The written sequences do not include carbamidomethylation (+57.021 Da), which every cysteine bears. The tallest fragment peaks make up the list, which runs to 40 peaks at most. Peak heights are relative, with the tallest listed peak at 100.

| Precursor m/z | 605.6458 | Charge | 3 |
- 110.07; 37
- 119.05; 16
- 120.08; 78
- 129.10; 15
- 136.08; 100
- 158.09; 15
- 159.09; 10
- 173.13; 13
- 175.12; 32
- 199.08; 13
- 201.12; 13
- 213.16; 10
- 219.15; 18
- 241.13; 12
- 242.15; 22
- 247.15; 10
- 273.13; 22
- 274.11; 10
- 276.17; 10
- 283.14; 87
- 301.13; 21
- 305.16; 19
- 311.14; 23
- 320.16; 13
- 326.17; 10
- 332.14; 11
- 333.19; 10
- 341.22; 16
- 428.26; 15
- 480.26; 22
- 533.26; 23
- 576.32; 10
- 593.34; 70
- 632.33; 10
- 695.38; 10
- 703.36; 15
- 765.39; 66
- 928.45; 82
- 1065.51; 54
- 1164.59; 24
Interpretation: YFVLQVHYGDISAFR - 99%
PTMs: none
Matched intensity: 82%
Cleavages seen: 9 of 14
Measured neutral mass: 1813.916 Da
Stretches of unproven order: Y1-F2, L4-Q5, G9-D10, S12-F14
Assignments: y1 175.12, y4 480.26, y5 593.34, y7 765.39, y8 928.45, y9 1065.51, y9 2+ 533.26, y10 1164.59, y12 2+ 703.36, b2 311.14, y1-NH3 158.09, y2-NH3 305.16, y5-NH3 576.32, a2 283.14, internal-VL 213.16, internal-FV-CO 219.15, internal-LQ 242.15, internal-FV 247.15, internal-HY-CO 273.13, internal-HY 301.13, internal-VLQ 341.22, immonium H 110.07, immonium F 120.08, immonium Y 136.08

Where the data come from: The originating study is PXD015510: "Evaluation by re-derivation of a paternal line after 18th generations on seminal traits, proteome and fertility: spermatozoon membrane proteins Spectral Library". Species: Oryctolagus cuniculus cuniculus. The sample: strain: paternal line R; material: spermatozoa. The enzyme used for digestion was trypsin. Data acquired on TripleTOF 5600.